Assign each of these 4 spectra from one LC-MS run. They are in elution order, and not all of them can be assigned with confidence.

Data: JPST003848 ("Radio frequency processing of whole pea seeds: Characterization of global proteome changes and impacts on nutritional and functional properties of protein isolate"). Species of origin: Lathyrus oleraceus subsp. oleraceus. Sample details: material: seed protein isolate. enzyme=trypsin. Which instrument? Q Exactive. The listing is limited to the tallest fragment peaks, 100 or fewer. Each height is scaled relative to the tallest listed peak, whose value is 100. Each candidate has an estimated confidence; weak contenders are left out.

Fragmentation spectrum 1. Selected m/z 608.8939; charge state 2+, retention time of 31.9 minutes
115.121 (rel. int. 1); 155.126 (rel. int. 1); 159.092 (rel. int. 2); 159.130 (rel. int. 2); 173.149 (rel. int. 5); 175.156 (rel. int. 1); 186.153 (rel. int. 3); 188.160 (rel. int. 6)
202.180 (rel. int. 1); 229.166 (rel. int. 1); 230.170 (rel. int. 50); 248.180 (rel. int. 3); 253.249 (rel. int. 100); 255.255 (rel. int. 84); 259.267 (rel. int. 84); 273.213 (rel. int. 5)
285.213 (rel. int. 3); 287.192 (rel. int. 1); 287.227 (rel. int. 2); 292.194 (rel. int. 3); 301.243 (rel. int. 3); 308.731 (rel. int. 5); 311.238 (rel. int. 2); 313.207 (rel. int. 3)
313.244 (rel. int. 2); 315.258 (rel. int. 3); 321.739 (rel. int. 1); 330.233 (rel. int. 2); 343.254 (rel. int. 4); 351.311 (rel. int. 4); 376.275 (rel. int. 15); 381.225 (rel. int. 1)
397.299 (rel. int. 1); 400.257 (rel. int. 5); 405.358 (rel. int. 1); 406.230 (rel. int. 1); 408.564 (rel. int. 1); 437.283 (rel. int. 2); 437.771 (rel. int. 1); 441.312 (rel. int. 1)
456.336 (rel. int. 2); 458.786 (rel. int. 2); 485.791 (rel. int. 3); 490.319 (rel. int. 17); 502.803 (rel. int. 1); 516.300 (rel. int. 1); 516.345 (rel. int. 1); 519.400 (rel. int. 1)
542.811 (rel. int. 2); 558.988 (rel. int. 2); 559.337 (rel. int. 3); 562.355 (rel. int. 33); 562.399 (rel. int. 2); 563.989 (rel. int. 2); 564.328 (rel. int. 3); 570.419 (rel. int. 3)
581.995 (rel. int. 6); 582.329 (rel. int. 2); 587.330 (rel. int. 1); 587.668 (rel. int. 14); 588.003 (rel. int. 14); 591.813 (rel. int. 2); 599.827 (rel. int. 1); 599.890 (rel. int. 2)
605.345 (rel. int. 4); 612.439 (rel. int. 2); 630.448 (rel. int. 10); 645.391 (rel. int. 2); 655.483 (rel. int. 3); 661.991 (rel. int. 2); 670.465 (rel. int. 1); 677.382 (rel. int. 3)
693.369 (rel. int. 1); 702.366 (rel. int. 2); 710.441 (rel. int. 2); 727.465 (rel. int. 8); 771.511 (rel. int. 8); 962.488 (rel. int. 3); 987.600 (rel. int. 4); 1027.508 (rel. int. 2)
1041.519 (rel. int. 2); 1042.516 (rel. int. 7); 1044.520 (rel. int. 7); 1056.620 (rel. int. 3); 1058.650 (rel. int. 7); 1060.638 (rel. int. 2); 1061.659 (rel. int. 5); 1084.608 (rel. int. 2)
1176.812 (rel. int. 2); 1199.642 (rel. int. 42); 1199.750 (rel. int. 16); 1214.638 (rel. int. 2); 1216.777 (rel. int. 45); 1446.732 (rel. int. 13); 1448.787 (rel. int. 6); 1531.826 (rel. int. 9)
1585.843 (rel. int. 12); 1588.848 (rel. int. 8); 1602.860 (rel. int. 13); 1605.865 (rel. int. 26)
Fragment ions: [(376.275, "y(1)"), (490.319, "y(3)"), (605.345, "y(4)"), (381.225, "y(5)^2+"), (437.771, "y(6)^2+"), (343.254, "b(1)"), (456.336, "b(2)"), (612.439, "b(3)"), (727.465, "b(4)"), (587.330, "y(4)-H2O"), (710.441, "b(4)-NH3"), (315.258, "a(1)"), (599.890, "precursor-H2O^2+"), (1216.777, "precursor"), (230.170, "cleaved tag")]
Ranking: {"(+229.16)-ILRN(+0.98)GGK(+229.16)": "60%"}

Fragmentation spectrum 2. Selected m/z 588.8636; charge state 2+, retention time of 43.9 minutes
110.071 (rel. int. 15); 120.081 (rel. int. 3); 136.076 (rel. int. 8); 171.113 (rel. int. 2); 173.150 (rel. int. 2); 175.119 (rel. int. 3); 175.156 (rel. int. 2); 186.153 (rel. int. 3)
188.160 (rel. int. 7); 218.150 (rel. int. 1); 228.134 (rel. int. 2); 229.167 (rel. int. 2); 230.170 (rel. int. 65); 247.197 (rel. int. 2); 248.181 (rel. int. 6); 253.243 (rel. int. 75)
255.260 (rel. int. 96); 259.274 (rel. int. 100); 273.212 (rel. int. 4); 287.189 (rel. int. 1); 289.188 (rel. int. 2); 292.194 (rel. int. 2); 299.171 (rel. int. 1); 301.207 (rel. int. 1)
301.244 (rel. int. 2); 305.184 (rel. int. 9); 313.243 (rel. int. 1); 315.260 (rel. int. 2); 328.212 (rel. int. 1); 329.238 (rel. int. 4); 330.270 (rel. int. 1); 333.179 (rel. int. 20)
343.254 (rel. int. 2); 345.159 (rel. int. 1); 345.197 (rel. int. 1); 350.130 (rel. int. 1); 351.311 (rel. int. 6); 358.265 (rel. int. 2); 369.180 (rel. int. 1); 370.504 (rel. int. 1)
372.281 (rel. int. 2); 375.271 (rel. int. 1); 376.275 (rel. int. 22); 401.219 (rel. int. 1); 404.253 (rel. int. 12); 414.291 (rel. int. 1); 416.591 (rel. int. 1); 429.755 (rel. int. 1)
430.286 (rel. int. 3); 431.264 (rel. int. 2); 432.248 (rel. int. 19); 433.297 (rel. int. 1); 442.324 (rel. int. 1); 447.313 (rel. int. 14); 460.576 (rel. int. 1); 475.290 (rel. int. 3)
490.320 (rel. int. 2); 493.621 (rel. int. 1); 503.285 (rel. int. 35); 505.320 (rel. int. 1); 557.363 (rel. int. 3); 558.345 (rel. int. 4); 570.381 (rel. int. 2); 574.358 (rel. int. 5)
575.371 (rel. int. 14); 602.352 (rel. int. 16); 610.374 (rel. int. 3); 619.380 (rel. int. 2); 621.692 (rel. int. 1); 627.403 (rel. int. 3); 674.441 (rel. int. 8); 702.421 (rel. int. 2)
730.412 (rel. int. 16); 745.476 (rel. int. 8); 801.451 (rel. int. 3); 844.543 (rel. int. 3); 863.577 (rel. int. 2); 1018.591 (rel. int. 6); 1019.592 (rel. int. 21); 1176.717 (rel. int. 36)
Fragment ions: [(376.275, "y(1)"), (447.313, "y(2)"), (575.371, "y(3)"), (674.441, "y(4)"), (745.476, "y(5)"), (844.543, "y(6)"), (333.179, "b(1)"), (432.248, "b(2)"), (503.285, "b(3)"), (602.352, "b(4)"), (730.412, "b(5)"), (801.451, "b(6)"), (358.265, "y(1)-H2O"), (430.286, "y(2)-NH3"), (557.363, "y(3)-H2O"), (558.345, "y(3)-NH3"), (305.184, "a(1)"), (404.253, "a(2)"), (475.290, "a(3)"), (574.358, "a(4)"), (702.421, "a(5)"), (1176.717, "precursor"), (299.171, "int. AVQ"), (230.170, "cleaved tag")]
Ranking: {"[+229.1629]-CVAVQAK[+229.1629]": "90%"}

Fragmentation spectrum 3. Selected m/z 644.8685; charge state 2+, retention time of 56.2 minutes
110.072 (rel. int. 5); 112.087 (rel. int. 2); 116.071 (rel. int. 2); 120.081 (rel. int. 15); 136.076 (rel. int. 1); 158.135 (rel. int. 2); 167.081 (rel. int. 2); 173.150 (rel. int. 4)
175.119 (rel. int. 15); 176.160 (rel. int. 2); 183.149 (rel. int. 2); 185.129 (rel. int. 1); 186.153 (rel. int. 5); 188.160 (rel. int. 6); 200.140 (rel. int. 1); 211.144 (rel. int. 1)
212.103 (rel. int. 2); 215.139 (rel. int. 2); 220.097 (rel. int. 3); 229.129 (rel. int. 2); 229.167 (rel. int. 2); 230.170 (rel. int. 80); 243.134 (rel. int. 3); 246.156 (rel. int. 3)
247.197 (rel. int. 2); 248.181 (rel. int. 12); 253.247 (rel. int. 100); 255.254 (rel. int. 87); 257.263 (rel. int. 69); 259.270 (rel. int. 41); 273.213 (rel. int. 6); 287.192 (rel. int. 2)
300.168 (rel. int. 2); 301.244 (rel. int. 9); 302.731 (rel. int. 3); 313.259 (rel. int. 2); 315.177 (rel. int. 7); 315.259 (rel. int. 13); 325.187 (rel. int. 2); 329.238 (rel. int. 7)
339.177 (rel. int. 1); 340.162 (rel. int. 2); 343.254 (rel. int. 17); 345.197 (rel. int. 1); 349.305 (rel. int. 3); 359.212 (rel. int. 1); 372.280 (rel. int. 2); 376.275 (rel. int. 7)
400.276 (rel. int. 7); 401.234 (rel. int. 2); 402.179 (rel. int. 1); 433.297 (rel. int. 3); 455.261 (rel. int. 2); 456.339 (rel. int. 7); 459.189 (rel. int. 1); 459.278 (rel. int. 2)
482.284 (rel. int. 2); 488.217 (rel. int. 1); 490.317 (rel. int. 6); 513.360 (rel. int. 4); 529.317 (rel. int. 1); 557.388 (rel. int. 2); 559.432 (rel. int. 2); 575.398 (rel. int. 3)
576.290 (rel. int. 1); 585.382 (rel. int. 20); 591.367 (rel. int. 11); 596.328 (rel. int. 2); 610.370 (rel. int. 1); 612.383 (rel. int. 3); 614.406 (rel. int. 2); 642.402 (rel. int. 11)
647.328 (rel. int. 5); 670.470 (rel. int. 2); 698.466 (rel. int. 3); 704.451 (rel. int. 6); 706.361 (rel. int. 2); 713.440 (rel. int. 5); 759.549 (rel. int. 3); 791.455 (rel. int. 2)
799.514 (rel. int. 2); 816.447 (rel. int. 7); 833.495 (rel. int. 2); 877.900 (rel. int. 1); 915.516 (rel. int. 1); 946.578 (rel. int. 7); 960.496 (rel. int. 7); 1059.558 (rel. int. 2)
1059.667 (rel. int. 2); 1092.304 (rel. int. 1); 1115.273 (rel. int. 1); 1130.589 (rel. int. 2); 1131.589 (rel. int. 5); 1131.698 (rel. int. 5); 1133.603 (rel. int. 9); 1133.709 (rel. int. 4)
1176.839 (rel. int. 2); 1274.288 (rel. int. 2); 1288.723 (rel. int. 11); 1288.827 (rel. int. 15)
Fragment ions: [(175.119, "y(1)"), (246.156, "y(2)"), (576.290, "y(5)"), (647.328, "y(6)"), (960.496, "y(9)"), (329.238, "b(1)"), (400.276, "b(2)"), (513.360, "b(3)"), (642.402, "b(4)"), (713.440, "b(5)"), (816.447, "b(6)"), (915.516, "b(7)"), (229.129, "y(2)-NH3"), (301.244, "a(1)"), (372.280, "a(2)"), (614.406, "a(4)"), (1288.723, "precursor"), (112.087, "Imm-R-NH3"), (230.170, "cleaved tag")]
Ranking: {"[+229.1629]-VALEACVQAR": "90%"}

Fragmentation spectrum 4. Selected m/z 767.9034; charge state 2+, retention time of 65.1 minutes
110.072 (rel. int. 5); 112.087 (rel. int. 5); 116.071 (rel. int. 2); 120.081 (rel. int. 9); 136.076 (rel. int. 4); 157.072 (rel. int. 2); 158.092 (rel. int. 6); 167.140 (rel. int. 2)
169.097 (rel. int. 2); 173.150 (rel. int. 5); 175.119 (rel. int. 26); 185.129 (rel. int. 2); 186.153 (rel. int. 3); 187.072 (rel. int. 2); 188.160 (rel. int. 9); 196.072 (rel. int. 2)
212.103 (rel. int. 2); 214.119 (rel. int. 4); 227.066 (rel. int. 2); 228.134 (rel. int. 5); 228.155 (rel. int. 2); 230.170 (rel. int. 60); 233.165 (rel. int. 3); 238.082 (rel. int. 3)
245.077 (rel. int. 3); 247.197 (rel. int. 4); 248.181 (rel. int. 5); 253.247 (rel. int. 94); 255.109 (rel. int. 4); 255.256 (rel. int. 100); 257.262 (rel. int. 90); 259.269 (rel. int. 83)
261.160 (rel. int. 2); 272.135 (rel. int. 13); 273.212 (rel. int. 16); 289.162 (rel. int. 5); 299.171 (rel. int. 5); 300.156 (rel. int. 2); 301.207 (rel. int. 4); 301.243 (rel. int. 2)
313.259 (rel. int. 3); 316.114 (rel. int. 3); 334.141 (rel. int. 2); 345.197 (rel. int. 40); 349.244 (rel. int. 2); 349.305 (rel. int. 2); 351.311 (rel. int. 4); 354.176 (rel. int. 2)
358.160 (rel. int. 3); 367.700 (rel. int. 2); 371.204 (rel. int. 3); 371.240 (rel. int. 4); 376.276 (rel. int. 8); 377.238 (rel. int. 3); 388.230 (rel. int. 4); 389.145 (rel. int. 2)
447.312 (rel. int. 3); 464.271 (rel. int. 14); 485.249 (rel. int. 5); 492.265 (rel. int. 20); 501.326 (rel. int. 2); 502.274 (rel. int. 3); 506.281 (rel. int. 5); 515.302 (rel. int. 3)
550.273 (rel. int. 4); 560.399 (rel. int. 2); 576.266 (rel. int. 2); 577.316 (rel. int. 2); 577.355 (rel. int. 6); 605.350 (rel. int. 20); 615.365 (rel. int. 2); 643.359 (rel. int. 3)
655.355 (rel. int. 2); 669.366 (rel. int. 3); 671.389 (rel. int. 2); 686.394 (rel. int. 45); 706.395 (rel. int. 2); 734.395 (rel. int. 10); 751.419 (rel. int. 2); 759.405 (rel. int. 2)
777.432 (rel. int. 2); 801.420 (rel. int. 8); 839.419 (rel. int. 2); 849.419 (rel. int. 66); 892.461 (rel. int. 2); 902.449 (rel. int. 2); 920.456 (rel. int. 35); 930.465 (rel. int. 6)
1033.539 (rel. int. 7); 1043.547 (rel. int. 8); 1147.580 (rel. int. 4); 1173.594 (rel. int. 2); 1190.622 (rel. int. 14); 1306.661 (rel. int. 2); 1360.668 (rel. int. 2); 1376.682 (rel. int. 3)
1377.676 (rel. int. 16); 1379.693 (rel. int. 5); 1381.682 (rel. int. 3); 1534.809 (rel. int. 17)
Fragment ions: [(175.119, "y(1)"), (289.162, "y(2)"), (388.230, "y(3)"), (502.274, "y(4)"), (686.394, "y(6)"), (801.420, "y(7)"), (930.465, "y(8)"), (1043.547, "y(9)"), (1190.622, "y(10)"), (345.197, "b(1)"), (492.265, "b(2)"), (605.350, "b(3)"), (734.395, "b(4)"), (849.419, "b(5)"), (920.456, "b(6)"), (1033.539, "b(7)"), (1147.580, "b(8)"), (158.092, "y(1)-NH3"), (272.135, "y(2)-NH3"), (371.204, "y(3)-NH3"), (485.249, "y(4)-NH3"), (669.366, "y(6)-NH3"), (1173.594, "y(10)-NH3"), (902.449, "b(6)-H2O"), (464.271, "a(2)"), (577.355, "a(3)"), (706.395, "a(4)"), (892.461, "a(6)"), (1534.809, "precursor"), (299.171, "int. ALN"), (300.156, "int. DAL"), (316.114, "int. EDA"), (358.160, "int. LED"), (112.087, "Imm-R-NH3"), (120.081, "Imm-F"), (230.170, "cleaved tag")]
Ranking: {"(+229.16)-DFLEDALNVNR": "75%"}